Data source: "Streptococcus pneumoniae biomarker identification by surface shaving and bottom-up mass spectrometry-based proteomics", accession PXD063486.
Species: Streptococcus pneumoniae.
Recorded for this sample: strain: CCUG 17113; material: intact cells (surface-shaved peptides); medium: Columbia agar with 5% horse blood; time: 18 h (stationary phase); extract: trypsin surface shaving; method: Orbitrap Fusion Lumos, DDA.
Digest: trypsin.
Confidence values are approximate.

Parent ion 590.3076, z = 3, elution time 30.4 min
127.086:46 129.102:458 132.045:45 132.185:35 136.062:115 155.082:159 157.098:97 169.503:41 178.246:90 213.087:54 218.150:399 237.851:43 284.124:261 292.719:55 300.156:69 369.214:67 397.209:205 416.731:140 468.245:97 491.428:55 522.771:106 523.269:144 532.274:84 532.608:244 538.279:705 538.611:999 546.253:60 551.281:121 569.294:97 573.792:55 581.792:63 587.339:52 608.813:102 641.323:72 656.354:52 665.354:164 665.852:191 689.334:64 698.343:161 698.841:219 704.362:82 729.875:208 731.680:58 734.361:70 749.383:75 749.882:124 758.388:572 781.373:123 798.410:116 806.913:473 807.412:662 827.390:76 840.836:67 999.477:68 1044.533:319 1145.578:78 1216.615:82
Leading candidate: GVPGELATPDKKENDAK (confidence 99%)
Modifications: none | Formula: C75H125N21O28 | Theoretical neutral mass: 1767.9003 Da | Mass error: +0.4 ppm | Backbone bonds with an ion: 10 of 16 | Order not fixed by the main ion series: G1-V2, P9-D10, K12-D15, A16-K17
Matched peaks:
127.086 46 ?
129.102 458 a2
132.045 45 ?
132.185 35 ?
136.062 115 ?
155.082 159 ?
157.098 97 b2
169.503 41 ?
178.246 90 ?
213.087 54 ?
218.150 399 y2
237.851 43 ?
284.124 261 int. PGE
292.719 55 ?
300.156 69 int. GEL
369.214 67 ?
397.209 205 int. PGEL
416.731 140 y7++
468.245 97 int. PGELA
491.428 55 ?
522.771 106 y9++
523.269 144 ?
532.274 84 ?
532.608 244 ?
538.279 705 y15+++
538.611 999 y15+++ isotope
546.253 60 ?
551.281 121 ?
569.294 97 int. PGELAT
573.792 55 ?
581.792 63 ?
587.339 52 ?
608.813 102 y11++
641.323 72 ?
656.354 52 y12-H2O++
665.354 164 y12++
665.852 191 y12++ isotope
689.334 64 ?
698.343 161 ?
698.841 219 ?
704.362 82 y6
729.875 208 y13++
731.680 58 ?
734.361 70 ?
749.383 75 y14-H2O++
749.882 124 y14-NH3++
758.388 572 y14++
781.373 123 ?
798.410 116 y15-NH3++
806.913 473 y15++
807.412 662 y15++ isotope
827.390 76 ?
840.836 67 ?
999.477 68 ?
1044.533 319 y9
1145.578 78 y10
1216.615 82 y11